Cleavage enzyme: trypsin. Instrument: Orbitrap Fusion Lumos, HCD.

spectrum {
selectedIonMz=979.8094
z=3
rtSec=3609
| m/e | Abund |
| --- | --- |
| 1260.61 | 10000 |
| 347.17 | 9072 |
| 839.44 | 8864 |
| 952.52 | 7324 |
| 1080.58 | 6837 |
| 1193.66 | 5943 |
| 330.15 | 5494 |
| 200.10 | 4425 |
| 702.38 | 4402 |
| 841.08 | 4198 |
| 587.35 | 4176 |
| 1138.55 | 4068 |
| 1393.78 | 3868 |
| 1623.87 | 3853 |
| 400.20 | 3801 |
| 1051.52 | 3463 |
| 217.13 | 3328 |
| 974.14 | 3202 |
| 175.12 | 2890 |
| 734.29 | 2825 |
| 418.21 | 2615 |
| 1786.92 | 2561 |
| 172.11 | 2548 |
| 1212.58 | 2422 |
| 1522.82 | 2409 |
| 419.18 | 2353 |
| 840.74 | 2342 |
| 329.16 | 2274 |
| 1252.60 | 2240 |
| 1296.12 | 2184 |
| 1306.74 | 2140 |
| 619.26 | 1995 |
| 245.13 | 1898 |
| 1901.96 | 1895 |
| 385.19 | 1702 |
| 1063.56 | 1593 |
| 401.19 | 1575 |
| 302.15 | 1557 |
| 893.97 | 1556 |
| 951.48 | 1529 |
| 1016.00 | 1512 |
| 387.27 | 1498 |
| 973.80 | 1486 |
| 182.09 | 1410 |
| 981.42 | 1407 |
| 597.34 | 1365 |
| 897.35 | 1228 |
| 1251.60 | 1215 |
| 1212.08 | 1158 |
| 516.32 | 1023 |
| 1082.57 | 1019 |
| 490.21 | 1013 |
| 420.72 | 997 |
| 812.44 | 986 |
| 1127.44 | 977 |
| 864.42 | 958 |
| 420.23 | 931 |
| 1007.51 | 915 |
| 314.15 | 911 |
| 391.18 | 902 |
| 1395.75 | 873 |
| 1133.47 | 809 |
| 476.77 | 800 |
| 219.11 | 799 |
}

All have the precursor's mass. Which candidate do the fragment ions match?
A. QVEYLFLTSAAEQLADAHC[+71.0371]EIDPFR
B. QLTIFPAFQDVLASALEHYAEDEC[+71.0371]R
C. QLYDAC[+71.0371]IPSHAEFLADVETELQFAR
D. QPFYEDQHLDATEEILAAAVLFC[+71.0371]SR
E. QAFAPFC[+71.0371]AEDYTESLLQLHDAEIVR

Chosen: E (QAFAPFC[+71.0371]AEDYTESLLQLHDAEIVR). The counts of b and y ions that match are 1 for A, 1 for B, 1 for C, 2 for D and 30 for E.

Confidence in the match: 0.90
Peak identities: 1260.61 y21²⁺, 347.17 b3, 839.44 y7, 952.52 y8, 1080.58 y9, 1193.66 y10, 330.15 b3-NH3, 200.10 b2, 702.38 y6, 587.35 y5, 1138.55 y19²⁺, 1393.78 y12, 1623.87 y14, 400.20 b4-H2O, 1051.52 y18²⁺, 217.13 int(PF-CO), 974.14 precursor-NH3³⁺, 175.12 y1, 734.29 int(PFC[+71.0371]AED), 418.21 b4, 1786.92 y15, 172.11 a2, 1212.58 y20²⁺ iso1, 1522.82 y13, 419.18 int(PFC[+71.0371]), 329.16 b3-H2O, 1296.12 y22²⁺, 1306.74 y11, 619.26 int(PFC[+71.0371]AE), 245.13 int(PF), 1901.96 y16, 1063.56 y9-NH3, 893.97 y15²⁺, 951.48 y16²⁺, 1016.00 y17²⁺, 387.27 y3, 973.80 precursor-H2O³⁺, 182.09 b2-H2O, 597.34 y10²⁺, 1251.60 y21-H2O²⁺, 1212.08 y20²⁺, 516.32 y4, 490.21 int(APFC[+71.0371]), 420.72 y7²⁺ iso1, 812.44 y14²⁺, 864.42 y22³⁺, 420.23 y7²⁺, 1133.47 b10-H2O, 476.77 y8²⁺, 219.11 int(AF)